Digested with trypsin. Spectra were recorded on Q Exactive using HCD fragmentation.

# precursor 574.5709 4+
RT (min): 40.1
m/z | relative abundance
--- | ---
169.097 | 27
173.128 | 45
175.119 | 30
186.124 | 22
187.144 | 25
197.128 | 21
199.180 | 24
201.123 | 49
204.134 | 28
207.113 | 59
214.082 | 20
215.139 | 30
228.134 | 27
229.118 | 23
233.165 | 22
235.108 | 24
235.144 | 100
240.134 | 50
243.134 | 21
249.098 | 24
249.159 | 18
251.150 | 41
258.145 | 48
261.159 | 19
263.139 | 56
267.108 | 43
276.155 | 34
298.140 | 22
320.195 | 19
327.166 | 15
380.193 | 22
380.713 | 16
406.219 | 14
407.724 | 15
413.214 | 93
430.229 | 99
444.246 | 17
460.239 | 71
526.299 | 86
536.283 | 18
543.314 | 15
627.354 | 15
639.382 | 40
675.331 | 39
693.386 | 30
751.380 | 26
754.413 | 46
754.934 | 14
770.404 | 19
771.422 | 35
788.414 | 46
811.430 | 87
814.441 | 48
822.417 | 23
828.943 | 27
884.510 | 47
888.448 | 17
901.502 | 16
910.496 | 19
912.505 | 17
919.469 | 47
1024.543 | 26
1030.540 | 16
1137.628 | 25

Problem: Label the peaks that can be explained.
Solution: y3 at 413.214, y7 at 811.430, y4 at 526.299, y3 2+ at 207.113, internal-SI at 201.123, y2-H2O at 258.145, y6 at 754.413, b8 at 788.414, internal-SI-CO at 173.128, internal-HE at 267.108, internal-LH at 251.150, y5 at 639.382, b7 at 675.331, y2 at 276.155, internal-LE-CO at 215.139, b13 2+ at 693.386, b5-H2O 2+ at 228.134, b16 2+ at 828.943, y9 at 1024.543, y10 at 1137.628, internal-HE-H2O at 249.098, internal-DI at 229.118, internal-LHE at 380.193, internal-LE at 243.134, b3-H2O at 214.082, y5 2+ at 320.195, y8 at 910.496, b8-H2O at 770.404, internal-SIKD at 444.246, b9 at 901.502, b10 at 1030.540, b12-H2O 2+ at 627.354, b4-H2O at 327.166, y7 2+ at 406.219

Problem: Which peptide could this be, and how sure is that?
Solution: GSSIKDSLLEKLNVGDILHEK 0.99

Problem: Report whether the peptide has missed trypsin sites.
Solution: Yes; the enzyme missed 2, after K5 and K11.

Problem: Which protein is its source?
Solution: Exported protein (VSAL_I0881, B6EHY7), residues 121 to 141.

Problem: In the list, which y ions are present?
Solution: y2, y3, y4, y5, y6, y7, y8, y9 and y10.